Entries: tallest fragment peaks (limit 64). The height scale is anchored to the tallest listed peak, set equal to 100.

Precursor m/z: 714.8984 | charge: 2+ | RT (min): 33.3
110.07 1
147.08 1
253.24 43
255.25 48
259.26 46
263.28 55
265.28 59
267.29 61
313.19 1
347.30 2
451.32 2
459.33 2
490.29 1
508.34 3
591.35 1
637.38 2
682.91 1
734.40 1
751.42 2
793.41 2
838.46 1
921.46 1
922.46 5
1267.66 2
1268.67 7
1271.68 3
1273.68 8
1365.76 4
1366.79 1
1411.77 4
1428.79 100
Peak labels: y1+ +K(tmtpro) = 451.32, y2+ +G = 508.34, y3+ +E = 637.38, y4+ +N = 751.42, y5+ +S = 838.46, b2+ +(tmtpro)-GQ = 490.29, b3+ +T = 591.35, b6+ +SNE = 921.46, y4-NH3+ = 734.40, parent+ = 1428.79
Proposed sequence: (tmtpro)-GQTSNEGK(tmtpro)
Probability correct: 90%
PTMs: a TMTpro tag on the N-terminus and a TMTpro tag on K8
Precursor mass error: -3.0 ppm
Explained intensity: 24%
Bond coverage: 6 of 7
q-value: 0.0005

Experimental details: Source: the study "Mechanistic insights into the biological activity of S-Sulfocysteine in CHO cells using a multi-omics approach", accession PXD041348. Species sampled: Cricetulus griseus. Cleavage enzyme: trypsin. Instrument = timsTOF Pro.